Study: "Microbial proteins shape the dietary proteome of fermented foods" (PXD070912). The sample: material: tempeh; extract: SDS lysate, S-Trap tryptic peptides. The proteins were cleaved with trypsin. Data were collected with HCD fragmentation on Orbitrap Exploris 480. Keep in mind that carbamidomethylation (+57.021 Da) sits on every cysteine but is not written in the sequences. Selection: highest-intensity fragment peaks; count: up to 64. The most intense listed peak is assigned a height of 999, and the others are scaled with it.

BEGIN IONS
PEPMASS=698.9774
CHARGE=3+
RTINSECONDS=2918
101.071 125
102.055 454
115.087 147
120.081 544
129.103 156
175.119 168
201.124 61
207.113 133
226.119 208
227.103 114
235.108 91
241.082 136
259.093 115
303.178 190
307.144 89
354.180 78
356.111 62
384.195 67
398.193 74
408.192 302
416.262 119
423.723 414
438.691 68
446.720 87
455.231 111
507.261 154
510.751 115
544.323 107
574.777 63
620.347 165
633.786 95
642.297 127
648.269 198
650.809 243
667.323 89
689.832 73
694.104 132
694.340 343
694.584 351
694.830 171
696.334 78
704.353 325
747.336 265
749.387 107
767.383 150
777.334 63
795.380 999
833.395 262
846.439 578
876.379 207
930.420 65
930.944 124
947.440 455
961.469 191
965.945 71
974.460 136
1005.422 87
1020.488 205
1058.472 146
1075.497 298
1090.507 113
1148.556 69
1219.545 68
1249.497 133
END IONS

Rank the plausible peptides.
CKETEVEEEDPELVTCK, high, 99%

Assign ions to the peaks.
y2 307.144, y3 408.192, y4 507.261, y5 620.347, y6 749.387, y7 846.439, y7(2+) 423.723, y8 961.469, y9 1090.507, y10 1219.545, b5 648.269, b6 747.336, b7 876.379, b7(2+) 438.691, b8 1005.422, b10 1249.497, y1-H2O 129.103, imm(E) 102.055

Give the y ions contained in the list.
y2, y3, y4, y5, y6, y7, y8, y9 and y10.